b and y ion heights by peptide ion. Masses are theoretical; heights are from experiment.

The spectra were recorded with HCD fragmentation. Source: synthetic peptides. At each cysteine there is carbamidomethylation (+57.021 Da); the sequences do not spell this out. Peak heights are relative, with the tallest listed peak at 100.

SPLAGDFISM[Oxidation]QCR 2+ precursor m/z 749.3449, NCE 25
175.119 7 y1
185.092 43 b2
298.176 76 b3
335.150 10 y2
369.213 73 b4
426.235 14 b5
463.208 13 y3
479.218 1 y7^2
541.262 29 b6
565.242 1 y9^2
600.760 7 y10^2
610.244 14 y4
657.302 17 y11^2
688.330 22 b7
697.276 91 y5
705.829 38 y12^2
801.414 23 b8
810.360 39 y6
888.446 4 b9
957.428 36 y7
1035.482 2 b10
1072.455 22 y8
1129.476 100 y9
1163.540 2 b11
1200.514 64 y10
1313.598 19 y11
1323.571 2 b12

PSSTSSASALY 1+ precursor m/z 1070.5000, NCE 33
182.081 3 y1
185.092 46 b2
272.124 56 b3
295.165 14 y2
373.172 73 b4
460.204 48 b5
547.236 42 b6
618.273 68 b7
705.305 68 b8
776.342 100 b9
799.383 4 y8
889.426 69 b10

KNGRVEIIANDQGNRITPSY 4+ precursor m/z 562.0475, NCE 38
182.081 100 y1
269.113 24 y2
342.693 22 b6^2
366.166 33 y3
399.235 44 b7^2
455.777 33 b8^2
467.214 2 y4
491.296 17 b9^2
548.317 8 b10^2
555.964 14 b15^3
605.831 11 b11^2
627.341 5 b17^3
684.379 25 b6
736.399 2 y6
797.463 32 b7
833.443 17 b15^2
850.442 3 y7
889.985 3 b16^2
907.463 11 y8
910.547 11 b8
940.508 5 b17^2
981.584 10 b9
1095.627 2 b10
1210.654 5 b11

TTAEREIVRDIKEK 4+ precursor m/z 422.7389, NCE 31
147.113 19 y1
203.103 9 b2
259.171 7 y4^2
276.155 5 y2
394.735 1 y6^2
404.250 2 y3
429.258 3 y10^3
444.269 1 y7^2
472.272 10 y11^3
495.951 100 y12^3
500.811 3 y8^2
514.614 1 b13^3
529.634 97 y13^3
565.332 2 y9^2
586.307 4 b10^2
632.361 1 y5
643.383 1 y10^2
706.896 5 b12^2
707.904 2 y11^2

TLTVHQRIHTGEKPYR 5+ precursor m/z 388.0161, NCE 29
175.119 12 y1
215.139 9 b2
218.121 23 y3^2
282.169 2 y4^2
338.182 18 y2
367.533 6 y9^3
375.201 5 y6^2
419.567 2 y10^3
425.725 9 y7^2
435.235 60 y3
462.253 17 y11^3
494.254 8 y8^2
507.939 100 y12^3
540.962 20 y13^3
550.796 1 y9^2
563.330 7 y4
574.645 23 y14^3
622.847 1 b11^2
628.847 3 y10^2
692.373 2 y5
692.876 18 y11^2
749.394 7 y6
761.405 9 y12^2
850.442 6 y7

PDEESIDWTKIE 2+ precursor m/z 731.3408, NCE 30
148.060 14 y1
213.087 100 b2
261.145 56 y2
342.130 85 b3
389.239 55 y3
471.172 81 b4
490.287 35 y4
558.204 36 b5
657.814 44 b11^2
676.366 36 y5
786.315 66 b7
791.393 50 y6
904.477 20 y7
972.395 18 b8
991.509 40 y8
1073.442 28 b9
1120.552 24 y9
1201.537 21 b10
1249.595 28 y10
1364.622 33 y11

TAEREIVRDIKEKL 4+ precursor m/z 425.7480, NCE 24
132.102 2 y1
173.092 6 b2
259.171 1 y4^2
260.197 2 y2
315.713 72 y5^2
389.239 4 y3
466.952 4 y11^3
500.811 4 y8^2
509.967 61 y12^3
517.334 9 y4
523.630 7 b13^3
533.646 77 y13^3
535.783 100 b9^2
587.278 1 b5

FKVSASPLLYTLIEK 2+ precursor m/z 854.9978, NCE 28
147.113 8 y1
276.171 100 b2
375.239 64 b3
389.239 10 y3
462.271 12 b4
502.324 8 y4
533.308 23 b5
545.331 2 y9^2
603.371 13 y5
620.340 31 b6
660.882 2 b12^2
717.393 3 b7
766.435 15 y6
781.464 23 y14^2
830.477 4 b8
879.519 8 y7
943.561 8 b9
992.603 3 y8
1089.655 68 y9
1106.625 5 b10
1176.688 48 y10
1207.672 3 b11
1247.725 23 y11
1320.756 6 b12
1334.757 76 y12
1433.840 75 b13
1562.883 3 b14

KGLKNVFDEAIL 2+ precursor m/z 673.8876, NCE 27
132.102 5 y1
186.124 2 b2
245.186 22 y2
299.208 4 b3
316.223 1 y3
427.303 4 b4
451.758 9 b8^2
516.280 9 b9^2
541.346 2 b5
551.798 100 b10^2
608.340 51 b11^2
640.414 8 b6
787.482 5 b7
902.509 6 b8
1031.552 6 b9
1102.589 49 b10
1215.673 5 b11